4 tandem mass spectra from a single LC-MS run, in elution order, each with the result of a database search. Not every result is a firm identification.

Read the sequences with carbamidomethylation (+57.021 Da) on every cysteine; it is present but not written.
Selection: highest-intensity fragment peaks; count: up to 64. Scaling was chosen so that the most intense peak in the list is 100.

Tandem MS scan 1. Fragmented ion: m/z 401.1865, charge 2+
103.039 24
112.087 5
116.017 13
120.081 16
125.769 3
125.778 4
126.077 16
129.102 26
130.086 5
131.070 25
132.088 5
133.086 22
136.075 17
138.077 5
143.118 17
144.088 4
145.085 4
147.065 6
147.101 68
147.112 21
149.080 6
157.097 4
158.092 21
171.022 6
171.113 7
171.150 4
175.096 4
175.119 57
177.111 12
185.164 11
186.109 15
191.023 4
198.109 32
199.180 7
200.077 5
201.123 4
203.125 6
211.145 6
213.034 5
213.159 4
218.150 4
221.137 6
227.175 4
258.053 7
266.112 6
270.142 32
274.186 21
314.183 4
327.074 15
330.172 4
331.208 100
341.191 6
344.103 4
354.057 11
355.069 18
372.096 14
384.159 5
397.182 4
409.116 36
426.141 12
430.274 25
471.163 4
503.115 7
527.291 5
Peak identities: 175.119 [y1] | 274.186 [y2] | 331.208 [y3] | 430.274 [y4] | 527.291 [y5] | 372.096 [b3] | 471.163 [b4] | 158.092 [y1-17] | 314.183 [y3-17] | 258.053 [b2-17] | 355.069 [b3-17] | 344.103 [a3] | 112.087 [imm(R-17)]
Likeliest peptide: CNN[Ammonia-loss]VGVR [0.50] / CN[Ammonia-loss]NVGVR [0.25] / other [0.25]
The peaks do not settle the modification site.

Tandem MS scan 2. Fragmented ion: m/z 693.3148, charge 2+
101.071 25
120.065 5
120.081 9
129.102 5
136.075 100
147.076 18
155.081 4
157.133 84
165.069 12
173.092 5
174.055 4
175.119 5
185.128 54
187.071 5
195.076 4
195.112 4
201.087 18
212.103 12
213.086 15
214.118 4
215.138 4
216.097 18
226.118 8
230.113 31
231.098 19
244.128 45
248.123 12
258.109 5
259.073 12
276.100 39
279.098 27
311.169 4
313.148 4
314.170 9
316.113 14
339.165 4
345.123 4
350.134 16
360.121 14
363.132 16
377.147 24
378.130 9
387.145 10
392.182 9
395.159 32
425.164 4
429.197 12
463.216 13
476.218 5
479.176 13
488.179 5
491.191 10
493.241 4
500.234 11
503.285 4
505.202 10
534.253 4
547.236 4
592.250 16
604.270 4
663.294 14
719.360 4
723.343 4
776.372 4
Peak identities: 120.065 [y1] | 248.123 [y2] | 395.159 [y3] | 723.343 [y6] | 185.128 [b2] | 463.216 [b4] | 534.253 [b5] | 663.294 [b6] | 776.372 [b7] | 230.113 [y2-18] | 231.098 [y2-17] | 377.147 [y3-18] | 378.130 [y3-17] | 505.202 [y4-18] | 592.250 [y5-18] | 157.133 [a2] | 173.092 [AE-28 internal] | 187.071 [DA internal] | 201.087 [AE internal] | 216.097 [SQ internal] | 276.100 [QM[Oxidation] internal] | 279.098 [YD internal] | 314.170 [AEL internal] | 316.113 [DAE internal] | 345.123 [SQM[Oxidation]-18 internal] | 350.134 [YDA internal] | 363.132 [SQM[Oxidation] internal] | 392.182 [LYD internal] | 429.197 [DAEL internal] | 476.218 [LSQM[Oxidation] internal] | 479.176 [YDAE internal] | 491.191 [SQM[Oxidation]Q internal] | 101.071 [imm(Q)] | 136.075 [imm(Y)]
Likeliest peptide: ALYDAELSQM[Oxidation]QT [0.99]
Modified residues: oxidation on M10 | Monoisotopic mass: 1384.6180 Da | Matched intensity: 73%

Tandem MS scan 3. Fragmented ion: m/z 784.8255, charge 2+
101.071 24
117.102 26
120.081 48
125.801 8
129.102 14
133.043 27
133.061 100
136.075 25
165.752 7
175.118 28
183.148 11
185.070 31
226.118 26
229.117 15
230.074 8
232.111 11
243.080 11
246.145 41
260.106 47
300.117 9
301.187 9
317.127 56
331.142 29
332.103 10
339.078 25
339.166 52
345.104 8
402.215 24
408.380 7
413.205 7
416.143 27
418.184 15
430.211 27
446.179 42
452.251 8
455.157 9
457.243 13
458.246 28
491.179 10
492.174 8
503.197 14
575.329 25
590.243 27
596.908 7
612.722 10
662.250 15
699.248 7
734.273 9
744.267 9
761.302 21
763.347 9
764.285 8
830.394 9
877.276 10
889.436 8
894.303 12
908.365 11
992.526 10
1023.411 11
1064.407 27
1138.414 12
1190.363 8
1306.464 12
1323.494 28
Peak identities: 133.061 [y1] | 246.145 [y2] | 260.106 [b2] | 317.127 [b3] | 430.211 [b4] | 590.243 [b5] | 761.302 [b7] | 908.365 [b8] | 1023.411 [b9] | 1138.414 [b10] | 1323.494 [b12] | 229.117 [y2-17] | 744.267 [b7-17] | 1306.464 [b12-17] | 232.111 [a2] | 402.215 [a4] | 331.142 [CGL internal] | 332.103 [CGN internal] | 345.104 [DDN internal] | 416.143 [DDNA internal] | 492.174 [NFDD internal] | 120.081 [imm(F)] | 133.043 [imm(C(cam))]
Likeliest peptide: VCGLCGNFDDNAIN [0.99]
Modified residues: only the fixed ones | Monoisotopic mass: 1567.6395 Da | Matched intensity: 49% | Source protein: Mucin-5B (MUC5B, Q9HC84) | Residues: 1022-1035

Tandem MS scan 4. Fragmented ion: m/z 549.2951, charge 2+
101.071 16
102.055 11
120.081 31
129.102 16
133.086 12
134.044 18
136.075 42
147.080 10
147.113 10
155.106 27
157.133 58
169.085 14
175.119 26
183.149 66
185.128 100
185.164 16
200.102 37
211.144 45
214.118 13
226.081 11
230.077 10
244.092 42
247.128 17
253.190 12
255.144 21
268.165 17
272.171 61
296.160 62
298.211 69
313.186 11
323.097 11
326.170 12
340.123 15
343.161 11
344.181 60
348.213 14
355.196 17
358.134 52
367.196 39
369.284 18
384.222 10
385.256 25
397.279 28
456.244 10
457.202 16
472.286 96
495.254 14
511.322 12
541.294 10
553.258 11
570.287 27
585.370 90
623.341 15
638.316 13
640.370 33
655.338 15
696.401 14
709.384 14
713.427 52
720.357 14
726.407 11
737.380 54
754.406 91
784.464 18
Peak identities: 344.181 [y3] | 570.287 [b6] | 754.406 [b8] | 326.170 [y3-18] | 553.258 [b6-17] | 737.380 [b8-17] | 129.102 [a2] | 102.055 [imm(E)]
Likeliest peptide: VGAENVAIVEP [0.35] / other [0.65]

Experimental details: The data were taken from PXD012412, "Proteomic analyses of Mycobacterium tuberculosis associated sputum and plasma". The study's record names Mycobacterium tuberculosis and Homo sapiens. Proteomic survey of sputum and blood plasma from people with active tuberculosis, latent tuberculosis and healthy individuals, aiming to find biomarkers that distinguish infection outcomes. Proteins digested by filter-aided sample preparation (FASP) with trypsin; shotgun LC-MS/MS on an Ultimate 3000 nano-LC coupled to a Q Exactive mass spectrometer, data-dependent acquisition. The sample: extract: FASP tryptic digest. The digestion used trypsin. The fragmentation method was HCD, and the measurements were made on Q Exactive.